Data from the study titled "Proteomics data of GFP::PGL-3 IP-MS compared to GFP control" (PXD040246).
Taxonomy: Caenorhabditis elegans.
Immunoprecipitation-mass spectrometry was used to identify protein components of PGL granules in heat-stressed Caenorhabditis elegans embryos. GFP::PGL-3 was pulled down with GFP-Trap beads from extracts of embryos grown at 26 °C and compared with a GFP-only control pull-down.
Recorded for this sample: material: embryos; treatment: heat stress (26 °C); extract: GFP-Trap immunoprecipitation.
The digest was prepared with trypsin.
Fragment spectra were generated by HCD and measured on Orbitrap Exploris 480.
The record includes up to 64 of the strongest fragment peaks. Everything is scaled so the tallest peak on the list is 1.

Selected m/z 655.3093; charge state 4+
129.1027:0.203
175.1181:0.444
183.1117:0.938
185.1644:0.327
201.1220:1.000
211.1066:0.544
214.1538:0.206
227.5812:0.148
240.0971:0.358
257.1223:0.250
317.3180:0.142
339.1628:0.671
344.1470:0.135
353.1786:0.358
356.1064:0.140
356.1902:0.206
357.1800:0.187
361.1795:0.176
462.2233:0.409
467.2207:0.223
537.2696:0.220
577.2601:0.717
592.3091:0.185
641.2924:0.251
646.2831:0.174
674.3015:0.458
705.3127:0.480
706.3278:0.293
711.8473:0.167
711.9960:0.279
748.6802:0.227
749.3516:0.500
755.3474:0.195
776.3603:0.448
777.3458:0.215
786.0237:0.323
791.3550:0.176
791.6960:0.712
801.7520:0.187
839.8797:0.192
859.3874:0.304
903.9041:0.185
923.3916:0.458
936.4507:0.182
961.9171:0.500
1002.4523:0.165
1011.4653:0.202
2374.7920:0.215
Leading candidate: EVQQLVDEEHKNFVM[Oxidation]AQDTADR [99%]
Formula: C109H172N32O41S
Monoisotopic mass: 2617.2078 Da
Mass error: +0.1 ppm
Matched intensity: 52%
Backbone bonds with an ion: 13 of 21
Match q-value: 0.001
From protein: Paramyosin (unc-15, P10567)
Precursor neutral mass: 2617.208 Da
Labelled peaks: 175.1181 -> y1, 201.1220 -> a2, 211.1066 -> b2-H2O, 257.1223 -> internal QQ, 339.1628 -> b3-H2O, 356.1902 -> internal VQQ, 357.1800 -> b3, 361.1795 -> y3, 462.2233 -> y4, 467.2207 -> b4-H2O, 577.2601 -> y5, 641.2924 -> y16^3, 674.3015 -> y17^3, 705.3127 -> y6, 706.3278 -> y12^2, 711.9960 -> y18^3, 776.3603 -> y7, 859.3874 -> y8-CH4SO, 903.9041 -> y15^2, 923.3916 -> y8, 1002.4523 -> y17-NH3^2